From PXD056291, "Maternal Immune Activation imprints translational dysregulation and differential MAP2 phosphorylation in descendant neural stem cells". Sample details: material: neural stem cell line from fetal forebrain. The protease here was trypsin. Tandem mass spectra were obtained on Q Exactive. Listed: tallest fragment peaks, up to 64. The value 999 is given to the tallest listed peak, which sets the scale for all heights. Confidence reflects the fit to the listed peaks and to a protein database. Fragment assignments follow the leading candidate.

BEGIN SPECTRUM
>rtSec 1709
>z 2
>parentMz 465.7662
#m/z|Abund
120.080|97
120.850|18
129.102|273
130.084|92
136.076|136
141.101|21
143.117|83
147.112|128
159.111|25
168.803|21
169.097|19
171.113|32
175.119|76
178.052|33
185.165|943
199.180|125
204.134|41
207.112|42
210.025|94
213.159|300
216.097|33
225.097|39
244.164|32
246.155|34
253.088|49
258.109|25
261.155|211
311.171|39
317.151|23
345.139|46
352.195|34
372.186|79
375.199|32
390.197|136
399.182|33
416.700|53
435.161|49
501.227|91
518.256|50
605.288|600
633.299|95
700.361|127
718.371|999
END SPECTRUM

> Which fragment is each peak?
147.11 (y1 +K), 204.13 (y2 +G), 261.16 (y3 +G), 390.20 (y4 +E), 518.26 (y5 +Q), 605.29 (y6 +S), 718.37 (y7 +I), 213.16 (b2 +VI), 129.10 (y1-18), 130.08 (y1-17), 372.19 (y4-18), 501.23 (y5-17), 700.36 (y7-18), 185.17 (a2), 216.10 (SQ internal), 258.11 (QE internal), 345.14 (SQE internal)

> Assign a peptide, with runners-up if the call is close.
VIISQEGGK (99%)